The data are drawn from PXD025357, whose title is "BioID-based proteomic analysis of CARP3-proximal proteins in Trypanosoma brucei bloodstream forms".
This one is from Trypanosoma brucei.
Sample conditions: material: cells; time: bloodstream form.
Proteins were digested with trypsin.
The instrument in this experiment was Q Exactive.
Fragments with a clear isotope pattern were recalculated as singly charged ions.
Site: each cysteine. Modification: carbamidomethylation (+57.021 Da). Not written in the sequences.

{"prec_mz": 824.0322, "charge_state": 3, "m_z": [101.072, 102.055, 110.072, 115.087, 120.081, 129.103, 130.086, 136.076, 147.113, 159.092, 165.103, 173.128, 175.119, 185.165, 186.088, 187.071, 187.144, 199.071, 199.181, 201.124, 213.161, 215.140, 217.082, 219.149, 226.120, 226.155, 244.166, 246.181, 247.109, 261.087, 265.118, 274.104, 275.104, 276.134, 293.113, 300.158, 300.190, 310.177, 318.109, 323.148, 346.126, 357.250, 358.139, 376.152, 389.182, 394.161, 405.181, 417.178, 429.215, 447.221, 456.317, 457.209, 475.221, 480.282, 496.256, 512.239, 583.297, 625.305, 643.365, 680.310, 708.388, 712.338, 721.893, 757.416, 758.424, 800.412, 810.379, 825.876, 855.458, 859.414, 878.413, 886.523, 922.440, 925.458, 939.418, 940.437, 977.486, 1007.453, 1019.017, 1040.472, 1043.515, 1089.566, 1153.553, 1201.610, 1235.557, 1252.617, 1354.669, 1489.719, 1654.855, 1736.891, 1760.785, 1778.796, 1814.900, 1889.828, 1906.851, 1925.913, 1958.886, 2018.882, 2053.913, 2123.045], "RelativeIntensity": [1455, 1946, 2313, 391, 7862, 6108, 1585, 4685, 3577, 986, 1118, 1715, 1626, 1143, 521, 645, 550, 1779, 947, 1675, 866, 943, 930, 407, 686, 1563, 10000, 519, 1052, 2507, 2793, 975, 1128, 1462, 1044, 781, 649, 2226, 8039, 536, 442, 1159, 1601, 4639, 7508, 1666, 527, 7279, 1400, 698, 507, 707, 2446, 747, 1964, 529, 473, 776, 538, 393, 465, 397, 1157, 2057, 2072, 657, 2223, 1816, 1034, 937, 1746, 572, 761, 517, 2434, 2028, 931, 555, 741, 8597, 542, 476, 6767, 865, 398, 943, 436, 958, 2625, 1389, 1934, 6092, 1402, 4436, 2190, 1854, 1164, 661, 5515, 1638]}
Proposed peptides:
- YN[-17.0265]GVFQECCQAEDKGACLLPK, 70%
Observed mass: 2469.075 Da
Peak assignments:
| m/z | ion |
|---|---|
| 244.166 | y2 |
| 318.109 | b3 |
| 120.081 | imm. F |
| 389.182 | a4 |
| 417.178 | b4 |
| 129.103 | y1-H2O |
| 1778.796 | y15 |
| 2053.913 | y17 |
| 136.076 | imm. Y |
| 1889.828 | y16-NH3 |
| 147.113 | y1 |
| 261.087 | b2 |
| 1906.851 | y16 |
| 758.424 | y7 |
| 102.055 | imm. E |
| 1760.785 | y15-H2O |
| 130.086 | y1-NH3 |
| 226.155 | y2-H2O |
| 101.072 | imm. Q |
| 357.250 | y3 |
| 1489.719 | y13 |
| 886.523 | y8 |
| 405.181 | int FQE |